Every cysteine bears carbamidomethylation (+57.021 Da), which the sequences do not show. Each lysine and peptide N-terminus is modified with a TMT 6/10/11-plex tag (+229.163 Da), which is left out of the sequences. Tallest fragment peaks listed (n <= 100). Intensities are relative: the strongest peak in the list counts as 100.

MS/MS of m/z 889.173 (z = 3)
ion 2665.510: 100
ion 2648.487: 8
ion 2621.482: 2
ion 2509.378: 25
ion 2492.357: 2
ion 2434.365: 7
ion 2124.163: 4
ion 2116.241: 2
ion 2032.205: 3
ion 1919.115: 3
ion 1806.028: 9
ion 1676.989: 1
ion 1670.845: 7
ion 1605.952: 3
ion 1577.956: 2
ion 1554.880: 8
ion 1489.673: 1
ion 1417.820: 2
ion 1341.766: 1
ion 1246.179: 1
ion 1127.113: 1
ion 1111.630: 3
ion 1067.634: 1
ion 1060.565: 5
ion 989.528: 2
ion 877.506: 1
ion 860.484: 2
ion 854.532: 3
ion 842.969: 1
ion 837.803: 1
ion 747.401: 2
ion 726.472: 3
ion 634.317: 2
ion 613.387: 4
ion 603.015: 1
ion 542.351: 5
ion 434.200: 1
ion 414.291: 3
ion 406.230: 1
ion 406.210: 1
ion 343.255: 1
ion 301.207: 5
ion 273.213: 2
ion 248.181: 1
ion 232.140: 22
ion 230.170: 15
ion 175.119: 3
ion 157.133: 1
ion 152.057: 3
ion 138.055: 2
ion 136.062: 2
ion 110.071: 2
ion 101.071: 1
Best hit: ALQALQQEHKAEIITVSDGR, near certain, 99%
Cleavages seen: 16 of 19
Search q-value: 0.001
Protein: Vacuolar protein-sorting-associated protein 25 (VPS25, Q9BRG1)
Residues: 152-171
Taxon: Homo sapiens
Residues the ladder does not order: Q7-E8, T15-V16, S17-D18
Peaks accounted for:
101.071 Imm-Q
110.071 Imm-H
175.119 y1
230.170 intact tag
232.140 y2
273.213 a1
301.207 b1
414.291 b2
434.200 y4
542.351 b3
613.387 b4
634.317 y6
726.472 b5
747.401 y7
854.532 b6
860.484 y8
989.528 y9
1060.565 y10
1111.630 b8
1417.820 y11
1554.880 y12
1577.956 a10
1605.952 b10
1676.989 b11
1806.028 b12
1919.115 b13
2032.205 b14
2124.163 y17
2434.365 b18
2665.510 parent

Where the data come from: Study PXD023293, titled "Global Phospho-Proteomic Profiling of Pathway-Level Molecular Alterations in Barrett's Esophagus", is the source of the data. Sample source (organism): Homo sapiens. Recorded for this sample: material: esophageal biopsy; multiplexed: Barrett's esophagus, paired adjacent normal and non-Barrett's control biopsies. Cleaved with trypsin. The instrument in this experiment was Q Exactive HF-X. Charge deconvolution was applied to those fragments whose charge was readable.